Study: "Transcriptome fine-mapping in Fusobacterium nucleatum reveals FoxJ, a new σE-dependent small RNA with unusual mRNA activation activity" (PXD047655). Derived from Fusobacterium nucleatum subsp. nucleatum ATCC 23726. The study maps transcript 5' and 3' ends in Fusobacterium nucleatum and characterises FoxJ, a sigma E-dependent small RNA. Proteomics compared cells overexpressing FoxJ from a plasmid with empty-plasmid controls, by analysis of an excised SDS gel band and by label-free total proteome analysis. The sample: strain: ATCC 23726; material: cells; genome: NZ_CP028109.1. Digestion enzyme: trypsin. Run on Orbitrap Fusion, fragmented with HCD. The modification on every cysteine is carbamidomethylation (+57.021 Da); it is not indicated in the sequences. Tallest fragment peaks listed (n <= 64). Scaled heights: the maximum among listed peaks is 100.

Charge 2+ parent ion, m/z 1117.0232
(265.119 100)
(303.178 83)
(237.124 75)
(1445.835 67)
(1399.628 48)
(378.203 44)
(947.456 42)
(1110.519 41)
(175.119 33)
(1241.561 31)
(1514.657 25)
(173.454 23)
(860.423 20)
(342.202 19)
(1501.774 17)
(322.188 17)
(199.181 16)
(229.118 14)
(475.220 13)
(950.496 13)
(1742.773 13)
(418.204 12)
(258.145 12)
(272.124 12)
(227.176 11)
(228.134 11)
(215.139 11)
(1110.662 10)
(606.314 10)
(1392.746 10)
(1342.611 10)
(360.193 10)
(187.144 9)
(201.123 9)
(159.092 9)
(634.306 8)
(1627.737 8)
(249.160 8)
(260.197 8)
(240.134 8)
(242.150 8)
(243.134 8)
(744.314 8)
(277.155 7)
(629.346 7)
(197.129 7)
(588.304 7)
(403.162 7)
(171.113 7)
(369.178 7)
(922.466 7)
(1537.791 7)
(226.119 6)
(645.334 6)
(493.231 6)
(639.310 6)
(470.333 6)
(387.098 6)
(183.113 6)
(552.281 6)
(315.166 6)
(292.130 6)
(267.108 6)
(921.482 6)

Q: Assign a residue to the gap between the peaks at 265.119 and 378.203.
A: The difference is 113.084, which corresponds to leucine or isoleucine (L/I), residue mass 113.084.

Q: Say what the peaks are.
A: 175.119 = y1 | 303.178 = y3 | 418.204 = y4 | 645.334 = y6 | 860.423 = y9 | 947.456 = y10 | 1110.519 = y11 | 1241.561 = y12 | 1342.611 = y13 | 1399.628 = y14 | 1514.657 = y15 | 1627.737 = y16 | 1742.773 = y17 | 265.119 = b2 | 378.203 = b3 | 606.314 = b5 | 360.193 = b3-H2O | 588.304 = b5-H2O | 237.124 = a2 | 199.181 = int II-CO | 201.123 = int ID-CO | 227.176 = int II | 228.134 = int NI | 229.118 = int ID | 249.160 = int YI-CO | 277.155 = int YI | 342.202 = int IID

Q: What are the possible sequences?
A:
#1 TYIIDLDGTMYSGGTNIDGAR: confident, 99%

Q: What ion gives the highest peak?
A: Assignment for m/z 265.119: b2, i.e. the first 2 residues (TY), charge 1+.